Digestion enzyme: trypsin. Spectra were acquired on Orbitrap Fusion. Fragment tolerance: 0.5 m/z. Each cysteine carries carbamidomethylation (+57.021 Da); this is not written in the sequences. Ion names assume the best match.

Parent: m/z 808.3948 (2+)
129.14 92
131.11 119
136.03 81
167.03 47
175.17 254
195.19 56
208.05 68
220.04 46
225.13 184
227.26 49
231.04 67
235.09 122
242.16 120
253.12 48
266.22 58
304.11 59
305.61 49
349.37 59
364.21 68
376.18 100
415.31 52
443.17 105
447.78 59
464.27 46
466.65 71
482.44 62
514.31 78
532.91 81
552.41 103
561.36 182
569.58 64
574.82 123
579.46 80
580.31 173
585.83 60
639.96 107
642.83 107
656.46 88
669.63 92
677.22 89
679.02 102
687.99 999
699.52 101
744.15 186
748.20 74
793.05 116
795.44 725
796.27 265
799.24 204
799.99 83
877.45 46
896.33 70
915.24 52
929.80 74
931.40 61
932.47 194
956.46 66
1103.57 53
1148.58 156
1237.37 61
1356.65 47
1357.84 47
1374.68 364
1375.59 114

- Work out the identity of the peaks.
  175.17 -> y1 | 304.11 -> y2 | 561.36 -> y5 | 795.44 -> y7 | 932.47 -> y8 | 1148.58 -> y10 | 574.82 -> y10 2+ | 1374.68 -> y12 | 687.99 -> y12 2+ | 242.16 -> b2 | 1356.65 -> y12-H2O | 679.02 -> y12-H2O 2+ | 225.13 -> b2-NH3 | 799.24 -> prec-H2O 2+ | 796.27 -> y7 M+1 | 1357.84 -> y12-H2O M+1 | 1375.59 -> y12 M+1

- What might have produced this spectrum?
  LQPESEHPHGLSER (prob. 0.99)

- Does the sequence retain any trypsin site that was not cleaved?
  No missed sites.